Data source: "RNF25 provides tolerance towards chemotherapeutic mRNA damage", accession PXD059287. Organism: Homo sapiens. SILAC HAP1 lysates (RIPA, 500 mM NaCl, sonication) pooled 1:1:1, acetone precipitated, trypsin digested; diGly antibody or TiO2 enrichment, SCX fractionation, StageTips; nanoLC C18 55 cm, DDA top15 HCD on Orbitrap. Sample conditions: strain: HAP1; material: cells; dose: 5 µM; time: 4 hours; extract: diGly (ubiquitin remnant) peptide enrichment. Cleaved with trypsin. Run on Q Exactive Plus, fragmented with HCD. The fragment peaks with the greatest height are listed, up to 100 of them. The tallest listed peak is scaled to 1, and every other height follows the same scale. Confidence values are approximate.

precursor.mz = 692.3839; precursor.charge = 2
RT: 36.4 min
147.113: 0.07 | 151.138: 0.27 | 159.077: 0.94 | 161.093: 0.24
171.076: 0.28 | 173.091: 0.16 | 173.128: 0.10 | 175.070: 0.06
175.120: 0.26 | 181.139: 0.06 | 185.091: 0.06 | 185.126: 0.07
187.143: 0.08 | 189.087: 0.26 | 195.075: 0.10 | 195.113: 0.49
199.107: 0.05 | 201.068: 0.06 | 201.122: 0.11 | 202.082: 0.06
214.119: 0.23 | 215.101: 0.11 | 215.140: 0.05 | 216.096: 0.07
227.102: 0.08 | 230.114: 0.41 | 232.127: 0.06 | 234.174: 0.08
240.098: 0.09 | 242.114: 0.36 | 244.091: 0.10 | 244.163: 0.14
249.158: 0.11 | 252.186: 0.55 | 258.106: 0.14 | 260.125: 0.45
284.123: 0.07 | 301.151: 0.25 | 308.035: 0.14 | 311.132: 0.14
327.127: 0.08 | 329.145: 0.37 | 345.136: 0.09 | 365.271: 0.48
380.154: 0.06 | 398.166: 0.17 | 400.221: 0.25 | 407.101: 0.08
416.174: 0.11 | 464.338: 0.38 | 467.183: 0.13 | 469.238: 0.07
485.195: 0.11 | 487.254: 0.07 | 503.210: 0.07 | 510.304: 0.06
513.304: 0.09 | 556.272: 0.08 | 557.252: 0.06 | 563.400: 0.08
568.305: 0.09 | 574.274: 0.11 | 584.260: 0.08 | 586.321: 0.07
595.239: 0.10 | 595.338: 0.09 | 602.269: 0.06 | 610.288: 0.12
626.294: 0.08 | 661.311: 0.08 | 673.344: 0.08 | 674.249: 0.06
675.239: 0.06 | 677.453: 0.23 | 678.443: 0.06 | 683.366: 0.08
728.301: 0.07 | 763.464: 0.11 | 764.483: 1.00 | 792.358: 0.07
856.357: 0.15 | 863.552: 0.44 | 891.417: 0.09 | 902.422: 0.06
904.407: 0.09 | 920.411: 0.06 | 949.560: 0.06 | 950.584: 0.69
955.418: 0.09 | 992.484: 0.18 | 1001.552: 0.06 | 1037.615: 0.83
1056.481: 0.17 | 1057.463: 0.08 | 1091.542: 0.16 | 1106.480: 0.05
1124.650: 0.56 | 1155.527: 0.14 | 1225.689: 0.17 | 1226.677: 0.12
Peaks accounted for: y1 +K[+4.0251] 151.14; y2 +T 252.19; y3 +I 365.27; y4 +V 464.34; y6 +NV 677.45; y7 +S 764.48; y8 +V 863.55; y9 +S 950.58; y10 +S 1037.62; y11 +S 1124.65; y12 +T 1225.69; b2 +SA 159.08; b3 +T 260.13; y2-H2O 234.17; y10-H2O++ 510.30; b3-H2O 242.11; b4-H2O 329.15; b5-H2O 416.17; b6-H2O 503.21; b10-H2O 902.42; a3 232.13; internal-TS-CO 161.09; internal-TS-H2O 171.08; internal-AT 173.09; internal-SS 175.07; internal-IT-CO 187.14; internal-TS 189.09; internal-SN 202.08; internal-NV 214.12; internal-IT 215.14; internal-VSN 301.15; internal-VSNV 400.22
Possible identities:
  SATSSSVSNVVITK[+4.0251] 0.99
Modified residues: a SILAC label on K14
Formula: C57H98[2H]4N16O23
Precursor error: -1.6 ppm
Intensity explained: 58%
Cleavages seen: 11 of 13
From protein: Epidermal growth factor receptor substrate 15 (EPS15, P42566)
Precursor neutral mass: 1382.753 Da